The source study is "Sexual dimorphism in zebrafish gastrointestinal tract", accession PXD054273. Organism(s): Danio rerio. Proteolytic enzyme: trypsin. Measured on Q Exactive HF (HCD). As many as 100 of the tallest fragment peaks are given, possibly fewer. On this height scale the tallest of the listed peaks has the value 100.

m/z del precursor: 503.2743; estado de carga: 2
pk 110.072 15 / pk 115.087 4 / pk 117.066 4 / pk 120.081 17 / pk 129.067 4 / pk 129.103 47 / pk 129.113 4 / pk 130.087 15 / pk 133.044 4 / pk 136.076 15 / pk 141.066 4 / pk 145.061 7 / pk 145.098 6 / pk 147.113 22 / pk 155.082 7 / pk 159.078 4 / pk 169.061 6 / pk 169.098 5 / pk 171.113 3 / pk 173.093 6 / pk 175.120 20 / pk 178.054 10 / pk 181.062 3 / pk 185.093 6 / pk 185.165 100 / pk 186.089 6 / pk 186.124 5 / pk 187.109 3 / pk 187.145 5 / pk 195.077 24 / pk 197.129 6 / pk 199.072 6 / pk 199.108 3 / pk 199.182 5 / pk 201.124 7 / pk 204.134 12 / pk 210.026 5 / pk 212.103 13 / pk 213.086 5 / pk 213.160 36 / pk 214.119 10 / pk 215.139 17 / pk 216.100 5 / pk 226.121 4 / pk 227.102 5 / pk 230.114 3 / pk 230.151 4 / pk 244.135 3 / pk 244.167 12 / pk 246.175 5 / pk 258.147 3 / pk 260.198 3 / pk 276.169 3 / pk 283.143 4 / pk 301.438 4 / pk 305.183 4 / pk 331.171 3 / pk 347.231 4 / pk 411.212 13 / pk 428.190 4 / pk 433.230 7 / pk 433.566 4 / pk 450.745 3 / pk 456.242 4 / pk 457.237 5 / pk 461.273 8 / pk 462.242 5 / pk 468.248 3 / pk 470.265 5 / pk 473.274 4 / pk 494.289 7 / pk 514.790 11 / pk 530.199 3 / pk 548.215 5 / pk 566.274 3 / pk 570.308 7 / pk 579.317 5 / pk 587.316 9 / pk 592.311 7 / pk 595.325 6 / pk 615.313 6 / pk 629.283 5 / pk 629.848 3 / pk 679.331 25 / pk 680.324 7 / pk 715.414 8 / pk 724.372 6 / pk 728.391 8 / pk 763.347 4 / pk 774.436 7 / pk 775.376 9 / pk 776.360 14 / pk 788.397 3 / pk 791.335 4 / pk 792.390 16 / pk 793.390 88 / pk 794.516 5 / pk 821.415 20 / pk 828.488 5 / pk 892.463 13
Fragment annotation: 129.10 (y1-H2O); 130.09 (y1-NH3); 147.11 (y1); 185.17 (a2); 213.16 (b2); 331.17 (y6-H2O++); 347.23 (y3); 461.27 (y4); 592.31 (y5); 775.38 (y7-H2O); 776.36 (y7-NH3); 793.39 (y7); 892.46 (y8)
Best hit: LVNSMNTVK, probability 0.99
Modifications: none
Chemical formula: C42H76N12O14S
Calculated mass: 1004.5325 Da
Precursor mass error: +1.6 ppm
Share of listed intensity explained: 38%
Backbone bonds with an ion: 6 of 8
Taxon: Danio rerio
Observed mass: 1004.534 Da